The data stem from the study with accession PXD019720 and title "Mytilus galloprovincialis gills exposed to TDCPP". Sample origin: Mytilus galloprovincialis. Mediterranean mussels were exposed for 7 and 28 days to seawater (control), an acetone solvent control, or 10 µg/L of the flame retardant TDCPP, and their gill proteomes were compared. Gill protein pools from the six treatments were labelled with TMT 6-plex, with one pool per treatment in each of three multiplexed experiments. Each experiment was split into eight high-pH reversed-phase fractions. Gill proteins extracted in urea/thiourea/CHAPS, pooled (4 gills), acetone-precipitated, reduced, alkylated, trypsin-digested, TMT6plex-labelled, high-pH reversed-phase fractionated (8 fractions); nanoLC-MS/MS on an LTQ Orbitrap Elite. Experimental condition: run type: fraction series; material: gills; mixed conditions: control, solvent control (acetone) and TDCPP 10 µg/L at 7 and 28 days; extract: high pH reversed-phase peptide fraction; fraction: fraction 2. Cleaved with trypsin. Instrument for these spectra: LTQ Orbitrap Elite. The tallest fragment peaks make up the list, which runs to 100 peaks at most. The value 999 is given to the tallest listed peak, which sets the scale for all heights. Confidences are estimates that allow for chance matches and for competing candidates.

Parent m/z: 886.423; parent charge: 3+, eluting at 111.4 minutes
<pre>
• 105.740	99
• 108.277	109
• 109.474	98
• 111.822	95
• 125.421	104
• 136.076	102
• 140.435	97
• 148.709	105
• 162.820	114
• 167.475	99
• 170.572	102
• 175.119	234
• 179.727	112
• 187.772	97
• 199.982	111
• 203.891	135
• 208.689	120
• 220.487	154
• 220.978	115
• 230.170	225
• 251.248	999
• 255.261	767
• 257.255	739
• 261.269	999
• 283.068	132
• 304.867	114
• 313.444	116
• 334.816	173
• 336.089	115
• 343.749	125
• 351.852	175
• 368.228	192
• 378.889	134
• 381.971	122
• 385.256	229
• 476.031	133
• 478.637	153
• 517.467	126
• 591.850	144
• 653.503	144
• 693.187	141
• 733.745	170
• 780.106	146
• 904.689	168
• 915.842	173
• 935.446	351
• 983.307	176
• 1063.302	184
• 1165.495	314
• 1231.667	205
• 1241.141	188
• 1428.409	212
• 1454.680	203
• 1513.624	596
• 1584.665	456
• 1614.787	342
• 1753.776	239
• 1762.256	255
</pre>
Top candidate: [TMT6plex]-C[Carbamidomethyl]K[TMT6plex]GPGDASNFDDYEEEPLR
Estimated probability: 90%
Other contenders: none
Molecular formula: C108[13C]8H175N27[15N]2O40S; Matched intensity: 23%; Protein: cAMP-dependent protein kinase (MGAL_10B009927, A0A8B6GI48); Position in protein: 383-401; Protein's organism: Mytilus galloprovincialis
What each peak is: y1 = 175.119, y3 = 385.256, y7 = 935.446, y9 = 1165.495, y12 = 1513.624, y13 = 1584.665, b8 = 1231.667, y3-NH3 = 368.228, Imm-Y = 136.076, intact tag = 230.170